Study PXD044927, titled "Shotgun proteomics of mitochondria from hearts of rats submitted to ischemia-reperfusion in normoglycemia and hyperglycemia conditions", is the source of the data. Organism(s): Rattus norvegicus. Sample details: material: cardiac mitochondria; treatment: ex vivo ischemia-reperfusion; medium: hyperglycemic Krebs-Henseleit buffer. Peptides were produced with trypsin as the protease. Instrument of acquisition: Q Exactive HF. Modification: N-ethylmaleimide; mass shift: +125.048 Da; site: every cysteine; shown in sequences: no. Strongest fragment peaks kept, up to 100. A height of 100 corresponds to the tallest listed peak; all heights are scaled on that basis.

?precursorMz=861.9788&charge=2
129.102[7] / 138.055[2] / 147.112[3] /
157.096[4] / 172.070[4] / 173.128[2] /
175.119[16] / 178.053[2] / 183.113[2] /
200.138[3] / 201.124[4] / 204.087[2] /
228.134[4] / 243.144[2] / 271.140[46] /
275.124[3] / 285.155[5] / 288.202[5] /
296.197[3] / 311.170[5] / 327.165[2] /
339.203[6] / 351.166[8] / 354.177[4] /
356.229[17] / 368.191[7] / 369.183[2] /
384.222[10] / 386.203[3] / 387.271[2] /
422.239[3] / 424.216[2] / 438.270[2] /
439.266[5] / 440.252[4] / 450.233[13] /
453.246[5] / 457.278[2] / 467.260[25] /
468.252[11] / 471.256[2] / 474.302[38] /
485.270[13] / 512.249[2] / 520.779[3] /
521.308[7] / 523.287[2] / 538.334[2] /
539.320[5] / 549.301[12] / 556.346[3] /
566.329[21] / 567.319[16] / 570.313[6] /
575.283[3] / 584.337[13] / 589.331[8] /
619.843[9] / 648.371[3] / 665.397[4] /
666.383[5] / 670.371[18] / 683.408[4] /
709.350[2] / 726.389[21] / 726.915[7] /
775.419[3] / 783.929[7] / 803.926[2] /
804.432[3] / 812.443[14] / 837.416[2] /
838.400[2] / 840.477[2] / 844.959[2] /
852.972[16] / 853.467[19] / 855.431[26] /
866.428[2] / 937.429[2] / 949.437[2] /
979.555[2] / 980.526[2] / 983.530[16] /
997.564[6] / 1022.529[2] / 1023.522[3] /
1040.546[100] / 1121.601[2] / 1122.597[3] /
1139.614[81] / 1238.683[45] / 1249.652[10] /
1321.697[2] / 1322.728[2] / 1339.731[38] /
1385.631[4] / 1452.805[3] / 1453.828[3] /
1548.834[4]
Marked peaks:
129.102: a2+
157.096: b2+
172.070: internal GN
173.128: internal TV-CO
175.119: y1+
183.113: internal TV-H2O
200.138: internal NL-CO
201.124: internal TV
228.134: internal NL
243.144: a3+
271.140: b3+
285.155: internal GNL
288.202: y2+
356.229: a4+
384.222: b4+
386.203: internal GNLT
387.271: y3+
457.278: y4-NH3+
467.260: b5-H2O+
474.302: y4+
485.270: b5+
520.779: y9++
556.346: a6+
566.329: b6-H2O+
567.319: b6-NH3+
570.313: y10++
584.337: b6+
589.331: y5+
619.843: y11++
665.397: b7-H2O+
666.383: b7-NH3+
670.371: y12++
683.408: b7+
726.389: y6+
726.915: y13++
775.419: y14-NH3++
783.929: y14++
803.926: y15-NH3++
804.432: y15-NH3++ isotope
812.443: y15++
837.416: y7-H2O+
838.400: y7-NH3+
852.972: prec-H2O++
853.467: prec-NH3++
855.431: y7+
979.555: b10-H2O+
983.530: y8+
997.564: b10+
1022.529: y9-H2O+
1023.522: y9-NH3+
1040.546: y9+
1121.601: y10-H2O+
1122.597: y10-NH3+
1139.614: y10+
1238.683: y11+
1249.652: b12+
1339.731: y12+
1452.805: y13+
1548.834: b15+
Interpretation: VGNLTVVGKEHDSVLR [0.99]
Modifications: none
Elemental formula: C74H127N23O24
Monoisotopic mass: 1721.9424 Da
Precursor error: +0.4 ppm
Explained intensity: 83%
Backbone bonds with an ion: 15 of 15
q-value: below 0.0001
From protein: Aspartate aminotransferase, cytoplasmic (Got1, P13221)
Neutral mass: 1721.943 Da